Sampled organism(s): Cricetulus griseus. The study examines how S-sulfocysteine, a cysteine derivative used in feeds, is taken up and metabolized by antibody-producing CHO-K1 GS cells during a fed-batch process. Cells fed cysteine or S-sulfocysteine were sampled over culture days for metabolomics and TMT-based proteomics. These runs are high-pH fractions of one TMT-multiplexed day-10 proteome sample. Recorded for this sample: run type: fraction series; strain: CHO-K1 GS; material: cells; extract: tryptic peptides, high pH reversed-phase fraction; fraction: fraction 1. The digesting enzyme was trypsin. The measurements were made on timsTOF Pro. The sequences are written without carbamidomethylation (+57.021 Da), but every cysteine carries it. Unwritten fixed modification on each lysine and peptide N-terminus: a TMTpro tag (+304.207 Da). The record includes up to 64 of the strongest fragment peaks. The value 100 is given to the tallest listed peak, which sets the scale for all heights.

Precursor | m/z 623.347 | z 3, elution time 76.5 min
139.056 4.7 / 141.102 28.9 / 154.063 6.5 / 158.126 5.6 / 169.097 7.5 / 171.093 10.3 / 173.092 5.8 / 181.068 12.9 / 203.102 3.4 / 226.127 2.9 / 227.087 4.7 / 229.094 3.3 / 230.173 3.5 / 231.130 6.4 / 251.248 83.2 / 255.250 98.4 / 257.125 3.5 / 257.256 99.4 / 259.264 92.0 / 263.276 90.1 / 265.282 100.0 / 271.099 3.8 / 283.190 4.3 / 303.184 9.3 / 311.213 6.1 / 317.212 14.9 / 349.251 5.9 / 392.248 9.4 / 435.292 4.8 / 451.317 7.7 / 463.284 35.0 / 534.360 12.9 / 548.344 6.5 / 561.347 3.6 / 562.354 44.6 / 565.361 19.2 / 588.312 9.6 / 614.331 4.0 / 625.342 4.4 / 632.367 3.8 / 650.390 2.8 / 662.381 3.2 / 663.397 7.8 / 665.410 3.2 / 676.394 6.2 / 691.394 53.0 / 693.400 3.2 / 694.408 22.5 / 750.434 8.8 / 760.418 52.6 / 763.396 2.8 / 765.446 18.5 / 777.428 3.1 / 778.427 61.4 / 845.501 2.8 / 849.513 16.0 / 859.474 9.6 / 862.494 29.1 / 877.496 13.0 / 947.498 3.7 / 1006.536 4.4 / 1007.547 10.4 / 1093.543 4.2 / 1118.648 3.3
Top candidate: SAVESVEPAENK, probability 0.99
Theoretical neutral mass: 1867.0184 Da | Backbone bonds with an ion: 11 of 11 | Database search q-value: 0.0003 | Order not fixed by the main ion series: none
Fragment assignments: y1 451.317, y2 565.361, y2++ 283.190, y3 694.408, y4 765.446, y5 862.494, b1 392.248, b2 463.284, b3 562.354, b4 691.394, b5 778.427, b6 877.496, b7 1006.536, y2-NH3 548.344, y3-H2O 676.394, b5-H2O 760.418, b6-H2O 859.474, a2 435.292, a3 534.360, a4 663.397, a5 750.434